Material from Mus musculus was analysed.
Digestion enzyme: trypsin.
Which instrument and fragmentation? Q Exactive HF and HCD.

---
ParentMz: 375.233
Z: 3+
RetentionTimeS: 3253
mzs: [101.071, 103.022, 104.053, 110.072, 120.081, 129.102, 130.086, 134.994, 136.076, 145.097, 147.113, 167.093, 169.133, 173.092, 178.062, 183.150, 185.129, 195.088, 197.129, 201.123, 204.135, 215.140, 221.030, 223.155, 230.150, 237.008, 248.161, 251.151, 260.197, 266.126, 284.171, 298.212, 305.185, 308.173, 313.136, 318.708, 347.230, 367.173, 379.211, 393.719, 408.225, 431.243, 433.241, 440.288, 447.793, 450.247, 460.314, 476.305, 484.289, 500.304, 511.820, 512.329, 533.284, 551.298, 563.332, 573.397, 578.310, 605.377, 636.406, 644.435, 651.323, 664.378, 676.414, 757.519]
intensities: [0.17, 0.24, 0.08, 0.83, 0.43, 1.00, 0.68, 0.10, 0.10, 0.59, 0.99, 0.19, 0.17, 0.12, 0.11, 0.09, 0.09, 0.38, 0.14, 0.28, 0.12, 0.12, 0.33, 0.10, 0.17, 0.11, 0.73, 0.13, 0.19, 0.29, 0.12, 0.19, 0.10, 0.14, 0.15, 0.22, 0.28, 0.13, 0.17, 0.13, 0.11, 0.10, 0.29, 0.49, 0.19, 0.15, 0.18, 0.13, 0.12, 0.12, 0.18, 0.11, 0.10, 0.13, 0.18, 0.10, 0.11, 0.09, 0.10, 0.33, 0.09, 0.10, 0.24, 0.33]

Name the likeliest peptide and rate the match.
1. TAGHLALLVTK: 0.99

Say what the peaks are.
147.113 y1, 248.161 y2, 347.230 y3, 460.314 y4, 573.397 y5, 644.435 y6, 757.519 y7, 447.793 y8(2+), 476.305 y9(2+), 511.820 y10(2+), 173.092 b2, 367.173 b4, 551.298 b6, 664.378 b7, 129.102 y1-H2O, 130.086 y1-NH3, 230.150 y2-H2O, 533.284 b6-H2O, 145.097 a2, 167.093 int. GH-CO, 185.129 int. LA, 195.088 int. GH, 201.123 int. VT, 223.155 int. HL-CO, 251.151 int. HL, 266.126 int. AGH, 298.212 int. LAL, 308.173 int. GHL, 379.211 int. AGHL, 110.072 Imm-H

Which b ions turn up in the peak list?
b2, b4, b6 and b7.

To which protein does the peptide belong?
Solute carrier family 12 member 5 (Slc12a5, Q91V14), residues 822 to 832.